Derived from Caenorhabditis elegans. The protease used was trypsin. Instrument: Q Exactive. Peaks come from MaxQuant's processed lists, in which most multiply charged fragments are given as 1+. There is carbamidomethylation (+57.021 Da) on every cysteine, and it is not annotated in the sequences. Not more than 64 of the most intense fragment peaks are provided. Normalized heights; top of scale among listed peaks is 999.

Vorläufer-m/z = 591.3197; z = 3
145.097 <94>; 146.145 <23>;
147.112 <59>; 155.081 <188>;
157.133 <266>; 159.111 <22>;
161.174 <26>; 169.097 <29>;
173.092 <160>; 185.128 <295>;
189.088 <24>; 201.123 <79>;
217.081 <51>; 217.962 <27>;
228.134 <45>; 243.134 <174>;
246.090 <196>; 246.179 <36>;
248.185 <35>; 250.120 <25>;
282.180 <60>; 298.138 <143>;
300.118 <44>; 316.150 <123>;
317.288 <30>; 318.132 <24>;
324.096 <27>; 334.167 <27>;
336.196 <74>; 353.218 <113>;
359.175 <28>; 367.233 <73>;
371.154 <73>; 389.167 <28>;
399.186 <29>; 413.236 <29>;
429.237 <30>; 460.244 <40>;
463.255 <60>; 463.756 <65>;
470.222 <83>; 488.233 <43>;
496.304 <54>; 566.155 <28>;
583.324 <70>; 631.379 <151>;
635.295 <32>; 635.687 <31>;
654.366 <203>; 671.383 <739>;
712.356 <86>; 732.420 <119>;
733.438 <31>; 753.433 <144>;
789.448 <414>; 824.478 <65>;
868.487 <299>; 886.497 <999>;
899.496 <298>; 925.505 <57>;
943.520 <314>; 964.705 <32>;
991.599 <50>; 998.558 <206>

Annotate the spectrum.
y1 = 147.11; y2 = 246.18; y6 = 631.38; y7 = 732.42; y8 = 789.45; y9 = 886.50; y10 = 943.52; b2 = 173.09; b4 = 389.17; b5 = 488.23; y9-18 = 868.49; y10-18 = 925.51; y10-18^2 = 463.26; y10-17^2 = 463.76; b2-18 = 155.08; b4-18 = 371.15; b5-18 = 470.22; b7-18 = 712.36; a2 = 145.10; internal-TD-28 = 189.09; internal-TV = 201.12; internal-TD = 217.08; internal-NL = 228.13; internal-LE = 243.13; internal-DTV-18 = 298.14; internal-TDT-18 = 300.12; internal-DTV = 316.15; internal-TDT = 318.13; internal-DTVL = 429.24

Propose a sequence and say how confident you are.
* ATDTVLEVGPGTGNLTVK (high)

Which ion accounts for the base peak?
m/z 886.497, ion y9, the last 9 residues (PGTGNLTVK), charge 1+.

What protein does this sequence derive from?
Probable dimethyladenosine transferase (E02H1.1, Q09522), residues 50 to 67.

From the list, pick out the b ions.
b2, b4 and b5.